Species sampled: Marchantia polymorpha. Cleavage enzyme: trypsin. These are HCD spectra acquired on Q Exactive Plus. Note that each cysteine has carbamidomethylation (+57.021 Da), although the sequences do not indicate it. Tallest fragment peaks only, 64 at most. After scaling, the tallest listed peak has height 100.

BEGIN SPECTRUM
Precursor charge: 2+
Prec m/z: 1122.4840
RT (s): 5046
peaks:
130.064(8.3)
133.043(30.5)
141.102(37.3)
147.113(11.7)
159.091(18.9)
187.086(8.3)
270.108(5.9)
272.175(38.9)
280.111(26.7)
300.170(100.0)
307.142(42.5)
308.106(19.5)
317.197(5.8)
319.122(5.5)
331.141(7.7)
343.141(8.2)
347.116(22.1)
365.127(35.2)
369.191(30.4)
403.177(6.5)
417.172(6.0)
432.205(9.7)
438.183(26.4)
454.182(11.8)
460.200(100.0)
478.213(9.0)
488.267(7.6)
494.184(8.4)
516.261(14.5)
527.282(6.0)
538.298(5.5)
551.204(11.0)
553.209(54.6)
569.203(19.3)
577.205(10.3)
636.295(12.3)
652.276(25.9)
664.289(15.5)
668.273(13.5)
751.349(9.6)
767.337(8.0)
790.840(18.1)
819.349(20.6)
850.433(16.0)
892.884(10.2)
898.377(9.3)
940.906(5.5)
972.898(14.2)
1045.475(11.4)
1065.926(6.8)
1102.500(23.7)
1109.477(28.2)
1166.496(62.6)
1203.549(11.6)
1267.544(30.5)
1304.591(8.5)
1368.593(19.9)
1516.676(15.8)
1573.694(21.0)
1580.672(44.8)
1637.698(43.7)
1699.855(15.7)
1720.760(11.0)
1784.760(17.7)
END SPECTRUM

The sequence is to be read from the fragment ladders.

In neutral form, the 2+ precursor at m/z 1122.4840 has a mass of 2242.953 Da.

Beginning at water plus a proton (19.018), read the y ions from the C-terminus:
y1 147.113: +128.095 = K
y2 307.142: +160.029 = C(+57.02)
y3 438.183: +131.041 = M
y4 553.209: +115.026 = D
y5 652.276: +99.067 = V
y6 751.349: +99.073 = V
y7 898.377: +147.028 = M(+15.99)
y9 1109.477: +211.100 = maybe N + P; order not shown
y10 1166.496: +57.019 = G
y11 1267.544: +101.048 = T
y12 1368.593: +101.049 = T
y14 1580.672: +212.079 = maybe D + P; order not shown
y15 1637.698: +57.026 = G
y16 1784.760: +147.062 = F
Going from the last y ion to the whole peptide (MH+): 459.20 = a gap, not read here

b series, N-terminal residue first, counted from a proton (1.007):
b2 300.170: +299.163 = maybe L/I + W; order not shown
b3 460.200: +160.030 = C(+57.02)
b5 664.289: +204.089 = maybe F + G; order not shown

Combined: [299.163]CFG[212.079]TTG[211.100]M[Oxidation]VVDMCK. These steps give only the mass of each gap.

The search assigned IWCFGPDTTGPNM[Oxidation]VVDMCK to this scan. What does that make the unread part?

299.163: IW, 299.163 by calculation
212.079: PD, 212.080 by calculation
211.100: PN, 211.096 by calculation
Peptide mass: 2242.952 Da (calculated).

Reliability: 90%
Competing matches: IWCFGPDTTGPNMVVDM[Oxidation]CK 5%
Ions assigned (top candidate): 133.043 C(cam) immonium | 147.113 y1 | 159.091 W immonium | 270.108 int GPD | 272.175 a2 | 280.111 int CF-CO | 300.170 b2 | 307.142 y2 | 308.106 int CF | 319.122 int WC-CO | 347.116 int WC | 365.127 int CFG | 432.205 a3 | 438.183 y3 | 460.200 b3 | 494.184 int WCF | 551.204 int WCFG | 553.209 y4 | 636.295 a5 | 652.276 y5 | 664.289 b5 | 751.349 y6 | 790.840 y14^2+ | 819.349 y15^2+ | 892.884 y16^2+ | 898.377 y7 | 940.906 y17-CH4SO^2+ | 972.898 y17^2+ | 1045.475 y9-CH4SO | 1102.500 y10-CH4SO | 1109.477 y9 | 1166.496 y10 | 1203.549 y11-CH4SO | 1267.544 y11 | 1304.591 y12-CH4SO | 1368.593 y12 | 1516.676 y14-CH4SO | 1573.694 y15-CH4SO | 1580.672 y14 | 1637.698 y15 | 1720.760 y16-CH4SO | 1784.760 y16